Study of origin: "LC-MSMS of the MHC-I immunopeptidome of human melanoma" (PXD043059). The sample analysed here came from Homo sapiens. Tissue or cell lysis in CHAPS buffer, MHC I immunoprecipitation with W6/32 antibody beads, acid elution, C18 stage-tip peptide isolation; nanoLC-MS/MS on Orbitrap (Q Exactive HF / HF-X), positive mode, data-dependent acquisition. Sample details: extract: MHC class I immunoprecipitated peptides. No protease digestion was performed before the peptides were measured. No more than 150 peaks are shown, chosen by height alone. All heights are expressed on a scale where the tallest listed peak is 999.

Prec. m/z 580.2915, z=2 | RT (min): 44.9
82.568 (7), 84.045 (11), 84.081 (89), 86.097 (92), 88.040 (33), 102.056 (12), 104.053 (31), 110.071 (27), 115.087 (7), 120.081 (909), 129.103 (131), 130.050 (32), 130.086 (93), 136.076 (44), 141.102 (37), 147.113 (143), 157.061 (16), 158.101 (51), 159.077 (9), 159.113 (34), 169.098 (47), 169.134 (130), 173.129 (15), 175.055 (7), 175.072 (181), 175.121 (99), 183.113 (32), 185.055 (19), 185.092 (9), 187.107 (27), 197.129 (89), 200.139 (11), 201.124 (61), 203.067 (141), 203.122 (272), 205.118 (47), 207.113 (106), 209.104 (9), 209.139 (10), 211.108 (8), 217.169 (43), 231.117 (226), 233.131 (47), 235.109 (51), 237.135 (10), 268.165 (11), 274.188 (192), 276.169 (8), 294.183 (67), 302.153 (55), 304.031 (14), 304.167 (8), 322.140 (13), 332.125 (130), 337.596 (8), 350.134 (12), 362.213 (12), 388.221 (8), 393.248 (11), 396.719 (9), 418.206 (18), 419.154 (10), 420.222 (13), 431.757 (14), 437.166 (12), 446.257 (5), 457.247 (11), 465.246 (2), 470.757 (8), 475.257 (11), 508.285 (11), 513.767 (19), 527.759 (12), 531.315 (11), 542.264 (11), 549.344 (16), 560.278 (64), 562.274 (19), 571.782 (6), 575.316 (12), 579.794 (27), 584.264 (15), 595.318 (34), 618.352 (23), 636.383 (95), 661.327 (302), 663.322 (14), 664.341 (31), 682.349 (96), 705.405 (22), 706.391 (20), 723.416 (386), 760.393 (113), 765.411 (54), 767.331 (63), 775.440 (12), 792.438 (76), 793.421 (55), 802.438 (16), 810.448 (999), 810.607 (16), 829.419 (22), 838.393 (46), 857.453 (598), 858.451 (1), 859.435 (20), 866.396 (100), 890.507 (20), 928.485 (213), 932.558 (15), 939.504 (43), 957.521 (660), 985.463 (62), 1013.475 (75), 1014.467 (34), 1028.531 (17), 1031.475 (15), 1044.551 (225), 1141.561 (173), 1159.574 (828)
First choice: DSFSSSRVFK
Estimated probability: 0.99
Mods: none
Monoisotopic mass: 1158.5669 Da
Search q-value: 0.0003
Protein: E3 ubiquitin-protein ligase listerin (LTN1, O94822)
Location: 622-631
Neutral mass: 1158.568 Da
Peak assignments: 84.08 [immonium K-NH3]; 88.04 [a(1)]; 120.08 [immonium F]; 129.10 [y(1)-H2O]; 130.09 [y(1)-NH3]; 147.11 [y(1)]; 175.07 [a(2)]; 185.06 [b(2)-H2O]; 203.07 [b(2)]; 207.11 [int. SF-CO]; 235.11 [int. SF]; 276.17 [y(2)-H2O]; 294.18 [y(2)]; 322.14 [a(3)]; 332.13 [b(3)-H2O]; 350.13 [b(3)]; 362.21 [y(6)++]; 393.25 [y(3)]; 396.72 [y(7)-H2O++]; 418.21 [int. SSSR]; 419.15 [b(4)-H2O]; 437.17 [b(4)]; 470.76 [y(8)-NH3++]; 513.77 [y(9)-H2O++]; 549.34 [y(4)]; 571.78 [precursor-NH3++]; 636.38 [y(5)]; 705.41 [y(6)-H2O]; 706.39 [y(6)-NH3]; 723.42 [y(6)]; 767.33 [b(7)]; 792.44 [y(7)-H2O]; 793.42 [y(7)-NH3]; 810.45 [y(7)]; 866.40 [b(8)]; 939.50 [y(8)-H2O]; 957.52 [y(8)]; 1013.48 [b(9)]; 1044.55 [y(9)]; 1159.57 [precursor]